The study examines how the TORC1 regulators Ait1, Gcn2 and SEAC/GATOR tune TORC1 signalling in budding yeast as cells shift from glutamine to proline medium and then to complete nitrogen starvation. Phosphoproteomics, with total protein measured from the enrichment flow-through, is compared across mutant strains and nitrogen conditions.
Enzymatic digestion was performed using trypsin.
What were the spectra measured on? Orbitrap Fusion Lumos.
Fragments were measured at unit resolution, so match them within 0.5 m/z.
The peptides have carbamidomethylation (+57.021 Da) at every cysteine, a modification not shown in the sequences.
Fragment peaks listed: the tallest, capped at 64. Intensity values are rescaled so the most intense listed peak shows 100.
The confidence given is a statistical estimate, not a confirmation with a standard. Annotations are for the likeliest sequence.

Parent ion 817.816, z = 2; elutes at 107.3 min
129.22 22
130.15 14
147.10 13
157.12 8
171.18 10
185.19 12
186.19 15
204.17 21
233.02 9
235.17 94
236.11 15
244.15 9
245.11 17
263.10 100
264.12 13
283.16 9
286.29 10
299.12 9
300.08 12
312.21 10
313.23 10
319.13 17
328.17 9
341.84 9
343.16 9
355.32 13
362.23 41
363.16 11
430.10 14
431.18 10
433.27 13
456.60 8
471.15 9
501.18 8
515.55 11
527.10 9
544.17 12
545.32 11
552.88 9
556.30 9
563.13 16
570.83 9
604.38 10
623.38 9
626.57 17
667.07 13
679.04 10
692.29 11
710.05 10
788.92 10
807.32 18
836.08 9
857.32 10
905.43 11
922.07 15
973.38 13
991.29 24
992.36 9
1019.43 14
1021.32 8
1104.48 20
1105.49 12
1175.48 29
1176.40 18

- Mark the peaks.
  147.10 [y1]; 204.17 [y2]; 319.13 [y3]; 563.13 [y5]; 692.29 [y6]; 807.32 [y7]; 263.10 [b2]; 362.23 [b3]; 433.27 [b4]; 186.19 [y2-18]; 991.29 [y9-98]; 1104.48 [y10-98]; 552.88 [y10-98(2+)]; 1175.48 [y11-98]; 245.11 [b2-18]; 235.17 [a2]; 363.16 [b3 isotope]; 992.36 [y9-98 isotope]; 1105.49 [y10-98 isotope]; 1176.40 [y11-98 isotope]

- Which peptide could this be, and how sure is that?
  {"DFVALS(ph)DDEDEDGK": "99%"}

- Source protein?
  Bud site selection protein 3 (BUD3, P25558), residues 1609 to 1622.